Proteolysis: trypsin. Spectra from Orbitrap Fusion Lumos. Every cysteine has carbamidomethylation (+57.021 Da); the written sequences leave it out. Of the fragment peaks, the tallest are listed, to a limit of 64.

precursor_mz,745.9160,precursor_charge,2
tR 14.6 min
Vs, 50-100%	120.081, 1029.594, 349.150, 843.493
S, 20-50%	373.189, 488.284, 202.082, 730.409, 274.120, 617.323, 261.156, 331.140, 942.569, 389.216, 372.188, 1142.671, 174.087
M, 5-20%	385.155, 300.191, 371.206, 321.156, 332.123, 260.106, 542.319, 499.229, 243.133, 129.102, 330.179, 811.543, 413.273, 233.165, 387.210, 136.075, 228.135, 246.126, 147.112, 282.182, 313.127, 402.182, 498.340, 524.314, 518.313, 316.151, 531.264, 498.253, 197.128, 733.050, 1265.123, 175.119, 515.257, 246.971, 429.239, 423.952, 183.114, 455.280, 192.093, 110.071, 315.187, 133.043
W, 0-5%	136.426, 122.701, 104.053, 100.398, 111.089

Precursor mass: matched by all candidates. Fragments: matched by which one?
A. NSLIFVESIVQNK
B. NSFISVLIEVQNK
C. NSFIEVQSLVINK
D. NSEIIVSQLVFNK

NSFISVLIEVQNK, listed as B. Count the b and y ions that match: 5 for A, 12 for B, 6 for C and 4 for D.

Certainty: confident, 99%
Assignments: imm F 120.081 | y1-H2O 129.102 | y1 147.112 | a2 174.087 | b2 202.082 | VQ internal 228.135 | IE internal 243.133 | y2 261.156 | ISV-H2O internal 282.182 | ISV internal 300.191 | a3 321.156 | b3-H2O 331.140 | b3-NH3 332.123 | b3 349.150 | y3-H2O 371.206 | y3-NH3 372.188 | y3 389.216 | ISVL internal 413.273 | y4 488.284 | b5-H2O 531.264 | y5 617.323 | y6 730.409 | y7 843.493 | y8 942.569 | y9 1029.594 | y10 1142.671